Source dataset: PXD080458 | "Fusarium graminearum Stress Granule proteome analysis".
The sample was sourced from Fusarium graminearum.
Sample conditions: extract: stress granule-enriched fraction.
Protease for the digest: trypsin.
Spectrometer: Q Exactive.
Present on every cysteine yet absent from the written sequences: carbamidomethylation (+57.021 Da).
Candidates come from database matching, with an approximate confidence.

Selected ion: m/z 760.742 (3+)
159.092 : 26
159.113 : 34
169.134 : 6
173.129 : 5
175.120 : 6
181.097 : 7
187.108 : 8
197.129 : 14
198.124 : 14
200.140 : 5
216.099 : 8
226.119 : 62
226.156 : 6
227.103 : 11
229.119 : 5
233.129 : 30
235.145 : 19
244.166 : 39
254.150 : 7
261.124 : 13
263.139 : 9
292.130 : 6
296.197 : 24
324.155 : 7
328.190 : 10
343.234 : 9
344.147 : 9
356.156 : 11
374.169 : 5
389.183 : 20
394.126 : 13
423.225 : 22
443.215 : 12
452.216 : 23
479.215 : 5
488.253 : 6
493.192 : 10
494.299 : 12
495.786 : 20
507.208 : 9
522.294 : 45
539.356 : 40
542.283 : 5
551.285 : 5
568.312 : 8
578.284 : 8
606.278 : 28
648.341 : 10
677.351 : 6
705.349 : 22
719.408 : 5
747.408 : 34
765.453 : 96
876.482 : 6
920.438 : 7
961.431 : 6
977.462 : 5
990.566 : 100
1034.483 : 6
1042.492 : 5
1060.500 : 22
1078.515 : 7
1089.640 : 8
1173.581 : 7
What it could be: {"VYDDLVSQGTIVPQPEPVVPK": "firm, 99%"}
Monoisotopic mass: 2279.2049 Da
Explained intensity: 78%
Bonds covered: 13 of 20
Protein's organism: Gibberella zeae
Neutral mass: 2279.204 Da
Fragment matches:
244.166  y2+
343.234  y3+
539.356  y5+
765.453  y7+
990.566  y9+
495.786  y9++
1089.640  y10+
263.139  b2+
493.192  b4+
606.278  b5+
705.349  b6+
920.438  b8+
977.462  b9+
1078.515  b10+
226.156  y2-H2O+
876.482  y8-NH3+
1060.500  b10-H2O+
1173.581  b11-H2O+
235.145  a2+
578.284  a5+
677.351  a6+
159.113  internal VS-CO
169.134  internal VP-CO
187.108  internal VS
197.129  internal VP
198.124  internal PQ-CO
216.099  internal SQ
226.119  internal PQ
227.103  internal PE
229.119  internal DL
296.197  internal PVV
324.155  internal PEP
328.190  internal DLV
344.147  internal DDL
374.169  internal SQGT
394.126  internal YDD
423.225  internal PEPV
443.215  internal DDLV
452.216  internal PQPE
507.208  internal YDDL
522.294  internal PEPVV
648.341  internal PQPEPV